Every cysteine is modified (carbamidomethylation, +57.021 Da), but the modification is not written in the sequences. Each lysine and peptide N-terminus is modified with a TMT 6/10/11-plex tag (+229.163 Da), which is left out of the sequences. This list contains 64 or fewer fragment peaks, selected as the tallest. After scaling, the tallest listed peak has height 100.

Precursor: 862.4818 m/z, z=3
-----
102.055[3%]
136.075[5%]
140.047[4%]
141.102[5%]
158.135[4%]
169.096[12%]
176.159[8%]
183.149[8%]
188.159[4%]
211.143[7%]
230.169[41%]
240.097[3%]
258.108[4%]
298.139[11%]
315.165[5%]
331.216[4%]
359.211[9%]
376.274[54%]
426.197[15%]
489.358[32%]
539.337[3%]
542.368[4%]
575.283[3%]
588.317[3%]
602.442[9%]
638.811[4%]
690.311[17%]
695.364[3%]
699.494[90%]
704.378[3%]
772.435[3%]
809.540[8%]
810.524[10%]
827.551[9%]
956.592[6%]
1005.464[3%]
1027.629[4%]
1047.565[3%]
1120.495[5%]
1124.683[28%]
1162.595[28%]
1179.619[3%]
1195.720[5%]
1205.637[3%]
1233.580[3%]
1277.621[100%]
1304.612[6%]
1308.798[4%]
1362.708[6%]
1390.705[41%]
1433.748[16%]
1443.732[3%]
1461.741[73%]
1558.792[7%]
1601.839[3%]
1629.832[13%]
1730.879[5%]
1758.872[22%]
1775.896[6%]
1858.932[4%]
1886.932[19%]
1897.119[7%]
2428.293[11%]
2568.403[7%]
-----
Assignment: ESEDKDDLAPAEQPIIK - 0.99
Precursor error: +1.2 ppm
Explained intensity: 87%
Bonds covered: 15 of 16
Source protein: cAMP-dependent protein kinase regulatory subunit (NEMVEDRAFT_v1g234931, A7S513)
Taxon: Nematostella vectensis
Interpreted peaks: 102.055 -> Imm-E, 141.102 -> internal AP-CO, 169.096 -> internal AP, 183.149 -> internal PI-CO, 211.143 -> internal PI, 230.169 -> tag ion, 240.097 -> internal EQ-H2O, 258.108 -> internal EQ, 298.139 -> internal PAE, 331.216 -> a1, 359.211 -> b1, 376.274 -> y1, 426.197 -> internal PAEQ, 489.358 -> y2, 575.283 -> b3, 588.317 -> internal DKD, 602.442 -> y3, 690.311 -> b4, 699.494 -> y4, 810.524 -> y5-NH3, 827.551 -> y5, 956.592 -> y6, 1027.629 -> y7, 1047.565 -> b5, 1124.683 -> y8, 1162.595 -> b6, 1195.720 -> y9, 1277.621 -> b7, 1308.798 -> y10, 1362.708 -> a8, 1390.705 -> b8, 1433.748 -> a9, 1443.732 -> b9-H2O, 1461.741 -> b9, 1558.792 -> b10, 1601.839 -> a11, 1629.832 -> b11, 1730.879 -> a12, 1758.872 -> b12, 1858.932 -> a13, 1886.932 -> b13

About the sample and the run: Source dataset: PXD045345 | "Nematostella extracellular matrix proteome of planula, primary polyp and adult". Source species: Nematostella vectensis. The sample: material: decellularized mesoglea (extracellular matrix). The proteins underwent trypsin digestion. These spectra were measured on Q Exactive.